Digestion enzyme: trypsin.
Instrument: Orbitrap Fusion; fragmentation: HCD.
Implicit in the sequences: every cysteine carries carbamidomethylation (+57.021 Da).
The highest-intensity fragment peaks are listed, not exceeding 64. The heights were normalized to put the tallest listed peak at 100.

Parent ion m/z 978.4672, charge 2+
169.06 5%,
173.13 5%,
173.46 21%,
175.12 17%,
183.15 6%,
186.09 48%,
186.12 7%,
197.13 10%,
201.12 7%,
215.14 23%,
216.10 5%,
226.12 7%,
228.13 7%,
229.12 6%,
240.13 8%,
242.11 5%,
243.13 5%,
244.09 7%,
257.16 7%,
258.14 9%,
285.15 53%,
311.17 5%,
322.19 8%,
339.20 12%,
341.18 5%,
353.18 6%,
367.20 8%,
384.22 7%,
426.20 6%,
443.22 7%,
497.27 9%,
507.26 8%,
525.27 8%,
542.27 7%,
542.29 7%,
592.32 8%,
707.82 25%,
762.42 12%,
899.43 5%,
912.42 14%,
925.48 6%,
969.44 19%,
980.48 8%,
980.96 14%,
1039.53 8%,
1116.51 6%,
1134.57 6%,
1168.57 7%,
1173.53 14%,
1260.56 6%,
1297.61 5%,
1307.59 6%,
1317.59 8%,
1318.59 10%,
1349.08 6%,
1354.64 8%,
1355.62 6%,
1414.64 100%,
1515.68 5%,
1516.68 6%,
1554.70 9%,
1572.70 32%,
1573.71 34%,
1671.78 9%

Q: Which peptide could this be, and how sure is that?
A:
  ANVVGTPGSGFGPSGEGYFR - near certain, 99%

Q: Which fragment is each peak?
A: 169.06 -> b2-NH3 | 175.12 -> y1 | 186.09 -> b2 | 240.13 -> internal VGT-H2O | 242.11 -> internal PGS | 244.09 -> internal GEG | 257.16 -> a3 | 258.14 -> internal VGT | 285.15 -> b3 | 322.19 -> y2 | 367.20 -> b4-NH3 | 384.22 -> b4 | 525.27 -> b6-NH3 | 542.27 -> y4 | 542.29 -> b6 | 707.82 -> y14++ | 912.42 -> y8 | 969.44 -> y9 | 1116.51 -> y10 | 1173.53 -> y11 | 1260.56 -> y12 | 1317.59 -> y13 | 1318.59 -> y13 iso1 | 1515.68 -> y15 | 1516.68 -> y15 iso1 | 1554.70 -> y16-H2O | 1572.70 -> y16 | 1573.71 -> y16 iso1 | 1671.78 -> y17

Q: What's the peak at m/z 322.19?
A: The signal at m/z 322.19 corresponds to y2, namely the last 2 residues (FR), charge 1+.

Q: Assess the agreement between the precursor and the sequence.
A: The error is +1.3 ppm relative to the theoretical m/z of 978.4659.